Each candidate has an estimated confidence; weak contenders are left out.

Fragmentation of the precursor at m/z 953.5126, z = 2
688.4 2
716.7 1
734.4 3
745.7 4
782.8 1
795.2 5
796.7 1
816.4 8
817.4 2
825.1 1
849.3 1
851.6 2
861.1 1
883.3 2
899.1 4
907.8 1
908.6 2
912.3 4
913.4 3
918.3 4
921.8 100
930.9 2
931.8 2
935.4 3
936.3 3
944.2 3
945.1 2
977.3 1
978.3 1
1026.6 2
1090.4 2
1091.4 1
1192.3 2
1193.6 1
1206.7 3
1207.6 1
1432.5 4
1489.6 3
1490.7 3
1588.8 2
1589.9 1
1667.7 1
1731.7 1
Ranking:
1. M(+15.99)GIVGPEFKDKLLSAER (very high)
Formula: C84H140N22O26S
Calculated monoisotopic mass: 1905.0030 Da
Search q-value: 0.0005
Source protein: Plectin (PLEC, Q15149)
Protein positions: 4130-4146
Observed mass: 1905.011 Da
Residues the ladder does not order: M1-G2, P6-E7, F8-D10, K11-R17
Peak labels: y(7) 816.4; y(10) +FKD 1206.7; y(12) +PE 1432.5; y(13) +G 1489.6; y(14) +V 1588.8; y(15) 2+ +I 851.6; y(7) M+1 817.4; y(10) M+1 1207.6; y(13) M+1 1490.7; y(14) M+1 1589.9

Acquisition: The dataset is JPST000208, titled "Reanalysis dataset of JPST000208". The sample under study is from Homo sapiens. Sample conditions: material: cultured cells; health: colorectal cancer; mixed cell lines: SW480 (non-metastatic) and SW620 (metastatic). The protein sample was treated with trypsin for digestion. What were the spectra measured on? LTQ Orbitrap Velos. The fragment scans are low resolution (about ±0.5 m/z).